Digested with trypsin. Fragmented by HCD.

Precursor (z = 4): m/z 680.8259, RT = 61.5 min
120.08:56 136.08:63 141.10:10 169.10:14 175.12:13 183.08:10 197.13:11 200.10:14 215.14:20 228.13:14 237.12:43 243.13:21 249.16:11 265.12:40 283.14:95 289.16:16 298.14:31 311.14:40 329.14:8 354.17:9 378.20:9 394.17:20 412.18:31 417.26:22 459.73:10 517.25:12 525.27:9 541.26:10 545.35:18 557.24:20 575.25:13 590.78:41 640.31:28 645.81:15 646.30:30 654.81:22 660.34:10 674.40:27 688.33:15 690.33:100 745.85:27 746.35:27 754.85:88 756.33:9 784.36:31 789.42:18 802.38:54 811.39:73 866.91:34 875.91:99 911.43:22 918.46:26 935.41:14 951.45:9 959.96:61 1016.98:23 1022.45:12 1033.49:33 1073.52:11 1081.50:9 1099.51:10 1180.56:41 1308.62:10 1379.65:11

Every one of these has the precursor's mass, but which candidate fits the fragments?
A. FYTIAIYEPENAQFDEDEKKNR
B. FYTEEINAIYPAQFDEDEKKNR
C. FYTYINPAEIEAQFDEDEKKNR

C
Tally of matched b and y ions: 20 for A, 19 for B and 31 for C.

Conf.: near certain
Fragment ions: 120.08 is immonium F, 136.08 is immonium Y, 141.10 is internal PA-CO, 169.10 is internal PA, 175.12 is y1, 200.10 is internal AQ, 215.14 is internal EI-CO, 228.13 is internal IN, 237.12 is internal YT-CO, 243.13 is internal EI, 265.12 is internal YT, 283.14 is a2, 289.16 is y2, 298.14 is internal PAE, 311.14 is b2, 329.14 is internal EAQ, 378.20 is internal TYI, 394.17 is b3-H2O, 412.18 is b3, 417.26 is y3, 459.73 is y7++, 517.25 is y8++, 541.26 is y13+++, 545.35 is y4, 557.24 is b4-H2O, 575.25 is b4, 590.78 is y9++, 640.31 is y16+++, 645.81 is y10-H2O++, 646.30 is y10-NH3++, 654.81 is y10++, 660.34 is a5, 674.40 is y5, 688.33 is b5, 690.33 is y11++, 745.85 is y12-H2O++, 746.35 is y12-H2O++ isotope, 754.85 is y12++, 784.36 is b6-H2O, 789.42 is y6, 802.38 is b6, 811.39 is y13++, 866.91 is y14-H2O++, 875.91 is y14++, 911.43 is y15++, 918.46 is y7, 951.45 is y16-NH3++, 959.96 is y16++, 1016.98 is y17++, 1033.49 is y8, 1073.52 is y18++, 1081.50 is b9-H2O, 1099.51 is b9, 1180.56 is y9, 1308.62 is y10, 1379.65 is y11